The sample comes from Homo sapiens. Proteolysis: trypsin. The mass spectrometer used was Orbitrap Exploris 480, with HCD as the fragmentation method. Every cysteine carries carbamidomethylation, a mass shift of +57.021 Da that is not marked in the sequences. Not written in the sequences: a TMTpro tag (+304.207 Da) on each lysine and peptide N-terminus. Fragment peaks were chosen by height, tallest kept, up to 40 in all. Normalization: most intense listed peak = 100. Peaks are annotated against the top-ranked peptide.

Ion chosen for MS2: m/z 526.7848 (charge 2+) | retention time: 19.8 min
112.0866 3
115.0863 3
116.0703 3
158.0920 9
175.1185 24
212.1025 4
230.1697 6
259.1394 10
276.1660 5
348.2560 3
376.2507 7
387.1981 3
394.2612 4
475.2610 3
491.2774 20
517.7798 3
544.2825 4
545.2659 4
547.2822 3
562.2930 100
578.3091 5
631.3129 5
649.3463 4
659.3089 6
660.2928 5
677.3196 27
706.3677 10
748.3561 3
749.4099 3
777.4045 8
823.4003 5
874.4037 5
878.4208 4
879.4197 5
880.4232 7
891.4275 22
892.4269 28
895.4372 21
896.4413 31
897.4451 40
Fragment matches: {"y6": 562.2930, "y7": 677.3196, "y1": 175.1185, "b2": 491.2774, "b5": 706.3677, "y2-NH3": 259.1394, "y1-NH3": 158.0920, "b6": 777.4045, "b1": 376.2507, "y7-H2O": 659.3089, "y2": 276.1660, "y7-NH3": 660.2928, "b3": 578.3091, "b4": 649.3463, "y6-NH3": 545.2659, "y6-H2O": 544.2825, "Imm-R-NH3": 112.0866, "y5": 475.2610, "a6": 749.4099, "precursor-H2O^2": 517.7798, "y4-NH3": 387.1981, "a1": 348.2560}
Match: AN[Deamidated]SAGATR (0.99)
Mods: deamidation on N2
Molecular formula: C36[13C]7H74N12[15N]2O16
Precursor error: -3.1 ppm
Matched intensity: 57%
Cleavages seen: 7 of 7
Protein match: Gelsolin (GSN, P06396)
Protein's organism: Homo sapiens
Order taken from the database: none